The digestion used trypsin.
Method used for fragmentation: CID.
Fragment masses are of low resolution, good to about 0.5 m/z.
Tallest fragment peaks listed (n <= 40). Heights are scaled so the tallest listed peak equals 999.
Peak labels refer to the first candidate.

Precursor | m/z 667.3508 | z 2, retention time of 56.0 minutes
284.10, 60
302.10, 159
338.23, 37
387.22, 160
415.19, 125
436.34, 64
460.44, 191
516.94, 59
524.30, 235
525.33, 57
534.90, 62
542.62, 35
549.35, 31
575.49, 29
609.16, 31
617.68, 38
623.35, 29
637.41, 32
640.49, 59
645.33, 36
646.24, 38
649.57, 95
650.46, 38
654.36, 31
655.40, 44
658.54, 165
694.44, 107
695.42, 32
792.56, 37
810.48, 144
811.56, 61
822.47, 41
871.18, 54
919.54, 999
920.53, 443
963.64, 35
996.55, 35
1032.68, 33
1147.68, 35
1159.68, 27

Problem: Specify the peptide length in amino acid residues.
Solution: 11 residues in total.

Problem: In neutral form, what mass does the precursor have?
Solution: 1332.687 Da, where the mass equals 2 times (m/z − 1.00728).

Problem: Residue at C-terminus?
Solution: Arginine, written R.

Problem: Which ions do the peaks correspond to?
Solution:
284.10,b3-H2O
302.10,b3
338.23,y2
387.22,a4
415.19,b4
460.44,y7^2
516.94,y8^2
524.30,y3
525.33,y3 iso1
623.35,b6-NH3
637.41,y4
640.49,b6
658.54,p-H2O^2
694.44,y5
695.42,y5 iso1
792.56,b8-H2O
810.48,b8
811.56,b8 iso1
822.47,y6
919.54,y7
920.53,y7 iso1
996.55,b9
1032.68,y8
1147.68,y9
1159.68,b10

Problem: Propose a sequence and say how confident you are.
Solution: VSDLPQGIWYR (firm)

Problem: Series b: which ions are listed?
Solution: b3, b4, b6, b8, b9 and b10.

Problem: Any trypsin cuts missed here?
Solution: Count: 0.